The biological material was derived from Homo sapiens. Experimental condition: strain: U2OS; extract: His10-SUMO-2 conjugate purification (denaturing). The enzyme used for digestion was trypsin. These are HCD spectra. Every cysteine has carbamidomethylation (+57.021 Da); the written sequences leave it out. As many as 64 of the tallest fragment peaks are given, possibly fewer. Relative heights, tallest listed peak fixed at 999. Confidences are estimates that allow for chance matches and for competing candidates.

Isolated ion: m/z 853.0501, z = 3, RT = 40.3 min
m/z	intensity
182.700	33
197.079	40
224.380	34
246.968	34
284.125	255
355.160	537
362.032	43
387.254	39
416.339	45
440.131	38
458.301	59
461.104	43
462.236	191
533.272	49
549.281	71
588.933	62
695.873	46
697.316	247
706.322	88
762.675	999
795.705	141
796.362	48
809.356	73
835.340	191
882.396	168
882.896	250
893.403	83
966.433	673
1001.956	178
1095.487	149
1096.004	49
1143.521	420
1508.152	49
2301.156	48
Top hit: [Carbamyl]-EVPGEAPAPSADPARPHACPDCGR
How sure: 0.60
Observed mass: 2556.128 Da
Fragment ions: 762.675 = y22+++; 966.433 = y18++; 355.160 = int(PGEA); 1143.521 = y22++; 284.125 = int(PGE); 882.896 = y16++ isotope; 697.316 = y12++; 1001.956 = y19++; 882.396 = y16++; 795.705 = y23+++